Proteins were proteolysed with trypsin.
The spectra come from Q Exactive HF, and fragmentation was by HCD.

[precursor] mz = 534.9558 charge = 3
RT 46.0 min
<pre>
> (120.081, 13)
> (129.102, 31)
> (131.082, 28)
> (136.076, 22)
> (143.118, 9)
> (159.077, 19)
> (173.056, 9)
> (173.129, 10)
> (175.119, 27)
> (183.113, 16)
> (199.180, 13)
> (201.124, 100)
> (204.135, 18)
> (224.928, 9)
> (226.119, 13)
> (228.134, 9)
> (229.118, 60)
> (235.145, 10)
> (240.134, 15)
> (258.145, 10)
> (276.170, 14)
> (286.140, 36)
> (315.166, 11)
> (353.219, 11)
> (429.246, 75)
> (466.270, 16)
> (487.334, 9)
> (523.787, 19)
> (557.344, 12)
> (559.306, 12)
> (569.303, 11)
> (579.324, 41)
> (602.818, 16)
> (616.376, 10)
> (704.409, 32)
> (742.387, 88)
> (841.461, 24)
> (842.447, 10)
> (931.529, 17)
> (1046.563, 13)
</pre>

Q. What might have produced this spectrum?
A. GDLLSAN[+0.9840]GGIFKPQGK [secure, 99%]

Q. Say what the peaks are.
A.
m/z 120.081: imm. F
m/z 129.102: y1-H2O+
m/z 173.056: b2+
m/z 204.135: y2+
m/z 228.134: GGI internal
m/z 258.145: a3+
m/z 286.140: b3+
m/z 315.166: y3-NH3+
m/z 429.246: y4+
m/z 466.270: y9++
m/z 523.787: y10++
m/z 557.344: y5+
m/z 559.306: y11++
m/z 602.818: y12++
m/z 704.409: y6+
m/z 931.529: y9+
m/z 1046.563: y10+

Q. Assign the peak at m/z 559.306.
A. The annotation at m/z 559.306 is y11++, which stands for the last 11 residues (ANGGIFKPQGK), charge 2+.

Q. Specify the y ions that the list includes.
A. y2, y4, y5, y6, y9, y10, y11 and y12.